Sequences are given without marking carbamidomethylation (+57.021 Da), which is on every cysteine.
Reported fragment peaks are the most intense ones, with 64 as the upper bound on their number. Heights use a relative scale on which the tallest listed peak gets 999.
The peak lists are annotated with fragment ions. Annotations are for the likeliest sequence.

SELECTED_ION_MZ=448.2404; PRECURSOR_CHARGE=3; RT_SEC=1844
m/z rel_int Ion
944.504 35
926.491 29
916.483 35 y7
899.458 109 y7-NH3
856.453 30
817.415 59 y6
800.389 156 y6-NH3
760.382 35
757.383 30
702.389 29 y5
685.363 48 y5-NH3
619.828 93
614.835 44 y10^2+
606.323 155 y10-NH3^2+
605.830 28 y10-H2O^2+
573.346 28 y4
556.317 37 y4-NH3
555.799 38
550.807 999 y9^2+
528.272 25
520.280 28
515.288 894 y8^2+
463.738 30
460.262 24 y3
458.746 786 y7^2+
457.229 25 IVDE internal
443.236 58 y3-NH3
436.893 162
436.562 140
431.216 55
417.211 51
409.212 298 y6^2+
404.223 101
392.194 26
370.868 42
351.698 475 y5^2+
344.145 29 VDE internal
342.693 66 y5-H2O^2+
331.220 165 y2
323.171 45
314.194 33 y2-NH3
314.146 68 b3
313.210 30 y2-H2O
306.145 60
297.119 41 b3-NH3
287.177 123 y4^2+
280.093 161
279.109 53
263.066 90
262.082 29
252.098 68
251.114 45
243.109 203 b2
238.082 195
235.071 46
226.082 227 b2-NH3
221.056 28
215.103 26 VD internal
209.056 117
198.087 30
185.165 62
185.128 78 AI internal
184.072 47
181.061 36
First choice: NQAIVDEIERR
Chance of being right: 99%
Chemical formula: C55H95N19O20; Monoisotopic mass: 1341.7001 Da; Precursor mass error: -0.5 ppm; Share of listed intensity explained: 72%; Bond coverage: 9 of 10; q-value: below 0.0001; Source protein: ATP synthase subunit d, mitochondrial (CTHT_0014470, G0S1Q8); Location: 64-74; Species: Chaetomium thermophilum; Measured neutral mass: 1341.699 Da; Residues whose order the peaks leave open: none

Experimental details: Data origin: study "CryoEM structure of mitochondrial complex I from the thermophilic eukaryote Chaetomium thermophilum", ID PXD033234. Organism(s): Thermochaetoides thermophila. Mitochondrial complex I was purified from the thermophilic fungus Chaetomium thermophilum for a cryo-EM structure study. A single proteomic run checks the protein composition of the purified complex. The sample: material: purified mitochondrial complex I. Digestion: trypsin. Spectra from Orbitrap Fusion Lumos, fragmentation method HCD.